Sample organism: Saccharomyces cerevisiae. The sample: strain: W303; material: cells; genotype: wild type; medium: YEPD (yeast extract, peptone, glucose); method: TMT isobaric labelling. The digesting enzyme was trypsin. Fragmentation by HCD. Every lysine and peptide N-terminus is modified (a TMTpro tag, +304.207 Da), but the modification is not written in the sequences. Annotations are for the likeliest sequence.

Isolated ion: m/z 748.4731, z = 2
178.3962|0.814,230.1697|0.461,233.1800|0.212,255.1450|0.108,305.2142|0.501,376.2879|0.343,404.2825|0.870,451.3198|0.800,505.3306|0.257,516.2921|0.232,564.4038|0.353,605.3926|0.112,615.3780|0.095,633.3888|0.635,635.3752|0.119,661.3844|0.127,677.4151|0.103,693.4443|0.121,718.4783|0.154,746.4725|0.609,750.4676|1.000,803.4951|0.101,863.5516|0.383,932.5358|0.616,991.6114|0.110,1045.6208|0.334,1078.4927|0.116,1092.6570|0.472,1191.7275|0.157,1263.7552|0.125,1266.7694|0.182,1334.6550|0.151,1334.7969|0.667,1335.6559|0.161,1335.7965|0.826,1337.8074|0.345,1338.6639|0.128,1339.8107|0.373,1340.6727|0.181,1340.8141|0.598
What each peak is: {"y1": 451.3198, "y2": 564.4038, "y3": 693.4443, "y4": 750.4676, "y5": 863.5516, "y6": 991.6114, "y7": 1092.6570, "b1": 404.2825, "b2": 505.3306, "b3": 633.3888, "b4": 746.4725, "b5": 803.4951, "b6": 932.5358, "b7": 1045.6208, "b3-18": 615.3780, "a1": 376.2879, "a3": 605.3926, "a4": 718.4783, "tag ion": 305.2142}
Ranking:
#1 VTQIGEIK | confident, 99%
Mods: only the fixed ones; Chemical formula: C55[13C]14H120N12[15N]4O19; Precursor error: +3.3 ppm; Matched intensity: 56%; Peptide ends: one end was not made by the enzyme; Residues whose order the peaks leave open: none